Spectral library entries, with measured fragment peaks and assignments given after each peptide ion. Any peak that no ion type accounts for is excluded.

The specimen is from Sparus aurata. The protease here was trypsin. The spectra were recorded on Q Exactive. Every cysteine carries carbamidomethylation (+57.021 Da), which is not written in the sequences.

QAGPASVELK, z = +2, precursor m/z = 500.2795
mz=871.483 int=2 [y9];
mz=800.447 int=11 [y8];
mz=743.426 int=6 [y7];
mz=722.343 int=9 [b8-18];
mz=646.374 int=11 [y6];
mz=593.303 int=2 [b7-18];
mz=575.337 int=14 [y5];
mz=494.235 int=2 [b6-18];
mz=491.270 int=24 [precursor-18(2+)];
mz=488.306 int=4 [y4];
mz=408.185 int=2 [b5-17];
mz=400.728 int=3 [y8(2+)];
mz=389.237 int=5 [y3];
mz=372.217 int=16 [y7(2+)];
mz=371.226 int=5 [y3-18];
mz=337.149 int=6 [b4-17];
mz=316.148 int=3 [int SVE];
mz=260.196 int=17 [y2];
mz=258.144 int=3 [int ASV];
mz=257.123 int=2 [b3];
mz=242.185 int=2 [y2-18];
mz=240.133 int=3 [int ASV-18];
mz=239.114 int=2 [b3-18];
mz=229.117 int=3 [int VE];
mz=226.117 int=4 [int AGP];
mz=201.122 int=5 [int VE-28];
mz=200.102 int=7 [b2];
mz=187.107 int=4 [int SV];
mz=183.076 int=10 [b2-17];
mz=182.092 int=9 [b2-18];
mz=172.107 int=13 [a2];
mz=169.096 int=3 [int PA];
mz=159.112 int=3 [int SV-28];
mz=155.081 int=17 [int GP];
mz=147.112 int=26 [y1];
mz=141.101 int=3 [int PA-28];
mz=130.086 int=13 [y1-17];
mz=129.102 int=25 [y1-18];
mz=129.065 int=2 [int AG];
mz=127.086 int=8 [int GP-28];
mz=102.055 int=9 [imm. E];
mz=101.071 int=10 [a1];
mz=86.097 int=38 [imm. L/I];
mz=84.081 int=17 [imm. K-17];
mz=84.045 int=13 [imm. E-18];
mz=72.081 int=16 [imm. V];
mz=70.066 int=100 [imm. P]
ID confidence: 99%

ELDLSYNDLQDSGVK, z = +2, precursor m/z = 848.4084
mz=1225.565 int=75 [y11];
mz=1138.533 int=44 [y10];
mz=975.472 int=39 [y9];
mz=861.430 int=11 [y8];
mz=746.404 int=16 [y7];
mz=633.317 int=21 [y6];
mz=505.260 int=18 [y5];
mz=390.234 int=20 [y4];
mz=358.160 int=28 [b3];
mz=340.148 int=39 [b3-18];
mz=243.133 int=34 [b2];
mz=225.123 int=38 [b2-18];
mz=215.138 int=64 [a2];
mz=147.112 int=60 [y1];
mz=136.075 int=100 [imm. Y];
mz=130.086 int=37 [y1-17];
mz=129.102 int=83 [y1-18]
ID confidence: 99%